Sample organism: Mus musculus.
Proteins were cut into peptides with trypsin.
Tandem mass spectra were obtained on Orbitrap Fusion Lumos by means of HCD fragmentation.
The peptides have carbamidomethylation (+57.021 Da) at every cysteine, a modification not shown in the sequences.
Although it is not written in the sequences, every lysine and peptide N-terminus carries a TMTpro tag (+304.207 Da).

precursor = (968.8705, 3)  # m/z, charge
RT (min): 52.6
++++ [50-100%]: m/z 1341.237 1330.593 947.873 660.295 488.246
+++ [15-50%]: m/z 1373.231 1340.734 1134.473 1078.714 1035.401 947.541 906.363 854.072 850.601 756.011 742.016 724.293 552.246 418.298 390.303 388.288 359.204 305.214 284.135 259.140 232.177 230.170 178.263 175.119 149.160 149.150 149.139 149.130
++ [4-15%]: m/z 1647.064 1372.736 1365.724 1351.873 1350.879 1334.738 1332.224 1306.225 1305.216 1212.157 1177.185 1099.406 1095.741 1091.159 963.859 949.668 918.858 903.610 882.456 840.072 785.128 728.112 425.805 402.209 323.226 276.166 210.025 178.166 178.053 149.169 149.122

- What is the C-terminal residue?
  The residue is arginine (R).

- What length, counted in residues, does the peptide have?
  Length: 17 residues.

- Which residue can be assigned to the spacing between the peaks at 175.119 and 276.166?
  The residue mass of threonine (T) is 101.048, which matches the gap of 101.047.

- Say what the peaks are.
  947.873 (p-CH4SO+++ isotope) | 660.295 (y6-CH4SO+) | 488.246 (y4-CH4SO+) | 1330.593 (y12-CH4SO+) | 947.541 (p-CH4SO+++) | 305.214 (intact tag) | 756.011 (b5++) | 724.293 (y6+) | 175.119 (y1+) | 418.298 (b1+) | 850.601 (b2+) | 552.246 (y4+) | 390.303 (a1+) | 1035.401 (y9-CH4SO+) | 1078.714 (b4+) | 359.204 (y3-CH4SO+) | 259.140 (y2-NH3+) | 906.363 (y8-CH4SO+) | 1134.473 (y10-CH4SO+) | 854.072 (b7++) | 1091.159 (b11++) | 276.166 (y2+) | 949.668 (b3+) | 1177.185 (b13++) | 1099.406 (y9+) | 1306.225 (b15-H2O++) | 903.610 (b8++) | 425.805 (b2++)

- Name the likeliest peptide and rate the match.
  IKVEKPVVEMDGDEM[Oxidation]TR
Match confidence: 99%

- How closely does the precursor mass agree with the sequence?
  The calculated value is m/z 968.8712, and the resulting error is -0.7 ppm.

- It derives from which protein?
  Isocitrate dehydrogenase [NADP], mitochondrial (Idh2, P54071), residues 44 to 60.